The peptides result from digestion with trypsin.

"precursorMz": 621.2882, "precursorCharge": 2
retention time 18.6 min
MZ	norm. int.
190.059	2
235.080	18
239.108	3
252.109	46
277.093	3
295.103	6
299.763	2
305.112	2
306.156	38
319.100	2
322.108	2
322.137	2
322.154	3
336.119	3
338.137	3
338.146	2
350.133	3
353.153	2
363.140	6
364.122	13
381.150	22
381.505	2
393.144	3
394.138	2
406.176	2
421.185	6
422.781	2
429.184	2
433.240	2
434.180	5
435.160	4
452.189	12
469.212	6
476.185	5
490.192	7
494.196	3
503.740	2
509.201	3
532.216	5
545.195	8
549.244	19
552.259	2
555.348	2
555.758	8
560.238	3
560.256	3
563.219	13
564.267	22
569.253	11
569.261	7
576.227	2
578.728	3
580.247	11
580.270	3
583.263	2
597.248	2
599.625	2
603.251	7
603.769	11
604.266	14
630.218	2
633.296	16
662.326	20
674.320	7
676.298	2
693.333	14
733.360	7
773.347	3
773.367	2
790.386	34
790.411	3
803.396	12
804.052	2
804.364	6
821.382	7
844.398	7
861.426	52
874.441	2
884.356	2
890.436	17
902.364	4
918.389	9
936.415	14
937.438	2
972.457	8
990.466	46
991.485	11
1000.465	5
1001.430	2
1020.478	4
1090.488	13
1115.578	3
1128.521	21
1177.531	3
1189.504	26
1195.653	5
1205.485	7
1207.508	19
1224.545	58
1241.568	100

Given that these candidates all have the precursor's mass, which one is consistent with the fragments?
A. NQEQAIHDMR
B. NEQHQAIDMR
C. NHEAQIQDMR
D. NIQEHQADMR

C, namely NHEAQIQDMR. Matched fragment ions of the b and y series: 5 for A, 7 for B, 15 for C and 5 for D.

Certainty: confident, 99%
Fragment matches:
b2-NH3: 235.080
b2: 252.109
y2: 306.156
internal HEA: 338.146
a3: 353.153
b3-H2O: 363.140
b3-NH3: 364.122
b3: 381.150
y3: 421.185
b4-H2O: 434.180
b4-NH3: 435.160
b4: 452.189
y4-NH3: 532.216
y4: 549.244
y9-NH3++: 555.758
b5-NH3: 563.219
y9++: 564.267
b5: 580.247
y5: 662.326
b6-NH3: 676.298
b6: 693.333
y6-NH3: 773.367
y6: 790.386
b7-NH3: 804.364
b7: 821.382
y7-NH3: 844.398
y7: 861.426
b8: 936.415
y8-H2O: 972.457
y8: 990.466
precursor: 1241.568